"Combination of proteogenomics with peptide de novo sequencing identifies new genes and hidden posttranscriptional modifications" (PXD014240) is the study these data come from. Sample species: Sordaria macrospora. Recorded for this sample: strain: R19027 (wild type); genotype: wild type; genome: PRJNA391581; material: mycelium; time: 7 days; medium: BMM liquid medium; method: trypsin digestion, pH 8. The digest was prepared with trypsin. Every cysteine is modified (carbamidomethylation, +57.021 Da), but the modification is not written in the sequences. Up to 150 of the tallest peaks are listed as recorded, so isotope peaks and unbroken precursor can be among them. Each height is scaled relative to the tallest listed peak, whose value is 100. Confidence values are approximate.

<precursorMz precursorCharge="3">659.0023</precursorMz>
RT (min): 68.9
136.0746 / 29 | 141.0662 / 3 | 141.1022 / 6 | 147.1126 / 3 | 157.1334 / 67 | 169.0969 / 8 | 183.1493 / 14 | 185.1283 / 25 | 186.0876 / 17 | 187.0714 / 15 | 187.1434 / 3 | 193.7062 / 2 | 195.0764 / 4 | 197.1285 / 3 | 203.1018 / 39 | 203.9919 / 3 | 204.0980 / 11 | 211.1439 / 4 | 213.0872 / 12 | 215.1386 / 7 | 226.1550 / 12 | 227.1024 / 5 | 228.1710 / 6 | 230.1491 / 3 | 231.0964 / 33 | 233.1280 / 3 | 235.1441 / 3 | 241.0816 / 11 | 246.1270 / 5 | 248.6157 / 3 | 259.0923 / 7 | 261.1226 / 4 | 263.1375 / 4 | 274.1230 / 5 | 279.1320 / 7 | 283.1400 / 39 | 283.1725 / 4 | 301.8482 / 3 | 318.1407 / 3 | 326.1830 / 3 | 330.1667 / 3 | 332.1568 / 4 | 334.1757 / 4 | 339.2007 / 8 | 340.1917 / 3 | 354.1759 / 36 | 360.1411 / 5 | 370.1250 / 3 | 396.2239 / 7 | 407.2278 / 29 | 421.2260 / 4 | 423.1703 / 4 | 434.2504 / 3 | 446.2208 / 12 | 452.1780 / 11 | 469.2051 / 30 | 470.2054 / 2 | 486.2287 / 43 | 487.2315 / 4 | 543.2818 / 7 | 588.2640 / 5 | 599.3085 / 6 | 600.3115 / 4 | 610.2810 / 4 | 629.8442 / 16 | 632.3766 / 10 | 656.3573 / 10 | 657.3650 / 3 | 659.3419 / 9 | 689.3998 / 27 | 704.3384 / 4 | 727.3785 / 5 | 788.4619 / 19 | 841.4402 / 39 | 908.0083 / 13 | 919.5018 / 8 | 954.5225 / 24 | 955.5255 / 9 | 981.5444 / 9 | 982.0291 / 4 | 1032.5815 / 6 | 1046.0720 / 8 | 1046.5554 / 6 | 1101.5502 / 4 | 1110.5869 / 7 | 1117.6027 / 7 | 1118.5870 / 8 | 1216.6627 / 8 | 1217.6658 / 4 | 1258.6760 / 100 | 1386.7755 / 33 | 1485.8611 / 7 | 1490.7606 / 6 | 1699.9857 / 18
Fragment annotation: y2 +AN = 204.0980 | y3 +N = 318.1407 | y5 +PA = 486.2287 | y6 +L = 599.3085 | b2 +TK = 230.1491 | b4 +TD = 446.2208 | b5 +P = 543.2818 | b6 +I = 656.3573 | b8 +QG = 841.4402 | b8^2 = 421.2260 | b9 +L = 954.5225 | b10 +Y = 1117.6027 | b11 +V = 1216.6627 | y2-H2O = 186.0876 | y2-NH3 = 187.0714 | y5-NH3 = 469.2051 | b5-H2O^2 = 263.1375 | internal-PAN = 283.1400 | internal-GLY = 334.1757 | internal-PIQ = 339.2007 | internal-PANA = 354.1759 | internal-PIQG = 396.2239 | internal-YVC = 423.1703 | immonium Y = 136.0746 | y5-NH3 M+1 = 470.2054 | y5 M+1 = 487.2315 | y6 M+1 = 600.3115 | b6 M+1 = 657.3650 | b9 M+1 = 955.5255 | b11 M+1 = 1217.6658
Suggested sequence: TKTDPIQGLYVCLPANAN [very strong]
Modifications: only the fixed ones
Molecular formula: C86H139N23O28S
Precursor mass error: -1.5 ppm
Explained intensity: 35%
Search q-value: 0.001
Protein: Uncharacterized protein (SMACR_07978, A0A8S8ZTL5)
Location: 95-112
Protein's organism: Sordaria macrospora
Order not fixed by the main ion series: T1-K2, T3-D4, Q7-G8, P14-A15, A17-N18